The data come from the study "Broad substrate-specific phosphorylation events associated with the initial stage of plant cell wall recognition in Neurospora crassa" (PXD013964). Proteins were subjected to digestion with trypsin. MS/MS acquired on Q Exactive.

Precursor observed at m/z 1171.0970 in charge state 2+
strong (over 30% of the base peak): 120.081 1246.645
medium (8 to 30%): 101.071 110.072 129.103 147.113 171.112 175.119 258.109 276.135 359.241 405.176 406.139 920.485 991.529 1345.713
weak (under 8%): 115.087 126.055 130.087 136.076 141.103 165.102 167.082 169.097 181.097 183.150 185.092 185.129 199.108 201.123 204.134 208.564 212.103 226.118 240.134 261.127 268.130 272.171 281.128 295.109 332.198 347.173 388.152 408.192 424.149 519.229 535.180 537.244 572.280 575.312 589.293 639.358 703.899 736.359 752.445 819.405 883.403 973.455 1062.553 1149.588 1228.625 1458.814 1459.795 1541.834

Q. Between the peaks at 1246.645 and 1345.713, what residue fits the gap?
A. The interval measures 99.068 and matches valine (V), residue mass 99.068.

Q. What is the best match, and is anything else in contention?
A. LAFQEFM[+15.9949]IVPSAAPTFSEALR
Probability: 0.99
Alternatives: none

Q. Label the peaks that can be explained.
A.
175.119 y1+
359.241 y3+
575.312 y5+
920.485 y8+
991.529 y9+
1062.553 y10+
1149.588 y11+
1246.645 y12+
1345.713 y13+
1458.814 y14+
185.129 b2+
332.198 b3+
589.293 b5+
736.359 b6+
883.403 b7+
1228.625 y12-H2O+
1541.834 y15-CH4SO+
572.280 b5-NH3+
819.405 b7-CH4SO+
141.103 internal-AP-CO
167.082 internal-PS-H2O
169.097 internal-AP
171.112 internal-PT-CO
181.097 internal-PT-H2O
185.092 internal-PS
199.108 internal-PT
240.134 internal-AAP
258.109 internal-QE
261.127 internal-M[+15.9949]I
276.135 internal-FQ
295.109 internal-FM[+15.9949]
347.173 internal-AFQ
405.176 internal-FQE
101.071 immonium Q
120.081 immonium F

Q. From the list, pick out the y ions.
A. y1, y3, y5, y8, y9, y10, y11, y12, y13 and y14.